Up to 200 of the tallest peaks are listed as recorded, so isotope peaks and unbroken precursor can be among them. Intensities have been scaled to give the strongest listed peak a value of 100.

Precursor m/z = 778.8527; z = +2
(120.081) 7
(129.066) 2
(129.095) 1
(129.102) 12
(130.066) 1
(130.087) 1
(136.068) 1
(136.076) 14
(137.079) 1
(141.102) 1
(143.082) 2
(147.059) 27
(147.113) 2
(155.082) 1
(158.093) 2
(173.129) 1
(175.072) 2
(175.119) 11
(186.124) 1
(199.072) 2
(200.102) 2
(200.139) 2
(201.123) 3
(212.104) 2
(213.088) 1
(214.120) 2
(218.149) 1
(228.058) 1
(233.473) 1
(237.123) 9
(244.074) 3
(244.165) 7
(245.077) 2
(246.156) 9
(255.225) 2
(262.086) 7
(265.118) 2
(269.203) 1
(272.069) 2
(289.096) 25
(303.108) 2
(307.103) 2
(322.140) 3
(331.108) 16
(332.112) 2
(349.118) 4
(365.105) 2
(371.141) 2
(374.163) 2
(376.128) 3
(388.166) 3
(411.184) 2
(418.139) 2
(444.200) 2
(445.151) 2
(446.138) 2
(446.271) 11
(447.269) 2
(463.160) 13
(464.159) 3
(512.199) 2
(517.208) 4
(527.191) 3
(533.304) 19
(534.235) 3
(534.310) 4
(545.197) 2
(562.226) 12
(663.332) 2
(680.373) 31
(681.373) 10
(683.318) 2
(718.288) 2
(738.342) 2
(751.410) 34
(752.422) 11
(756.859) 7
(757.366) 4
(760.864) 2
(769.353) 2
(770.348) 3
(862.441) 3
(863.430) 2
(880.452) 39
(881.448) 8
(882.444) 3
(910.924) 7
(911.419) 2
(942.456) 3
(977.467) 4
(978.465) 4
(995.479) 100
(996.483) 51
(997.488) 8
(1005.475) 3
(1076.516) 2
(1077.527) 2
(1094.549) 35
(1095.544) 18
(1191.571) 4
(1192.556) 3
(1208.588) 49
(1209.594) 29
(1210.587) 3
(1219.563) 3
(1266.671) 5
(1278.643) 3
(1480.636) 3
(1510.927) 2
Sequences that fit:
1) [Carbamyl]-SSMNVDEAFSSLAR	98%
Modifications: carbamylation on the N-terminus
Bond coverage: 10 of 13
Order taken from the database: S1-M3, S11-L12
Marked peaks: 120.08: Imm-F; 158.09: y1-NH3; 173.13: SL-CO internal; 175.07: SS internal; 175.12: y1; 186.12: NV-CO internal; 201.12: SL internal; 214.12: NV internal; 245.08: DE internal; 246.16: y2; 322.14: FSS internal; 331.11: b3-H2O; 332.11: b3-H2O iso1; 349.12: b3; 445.15: b4-H2O; 446.14: b4-NH3; 446.27: y4; 447.27: y4 iso1; 463.16: b4; 464.16: b4 iso1; 533.30: y5; 534.24: a5; 534.31: y5 iso1; 545.20: b5-NH3; 562.23: b5; 680.37: y6; 681.37: y6 iso1; 751.41: y7; 770.35: prec-NH3^2+; 862.44: y8-H2O; 863.43: y8-NH3; 880.45: y8; 881.45: y8 iso1; 882.44: y8 iso2; 977.47: y9-H2O; 978.47: y9-H2O iso1; 995.48: y9; 996.48: y9 iso1; 997.49: y9 iso2; 1077.53: y10-NH3; 1094.55: y10; 1095.54: y10 iso1; 1191.57: y11-NH3; 1208.59: y11; 1209.59: y11 iso1; 1210.59: y11 iso2

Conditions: Derived from Homo sapiens. Sample details: material: extracellular vesicles from monocyte-derived macrophages. The proteins had been digested by trypsin. MS2 fragmentation method: HCD.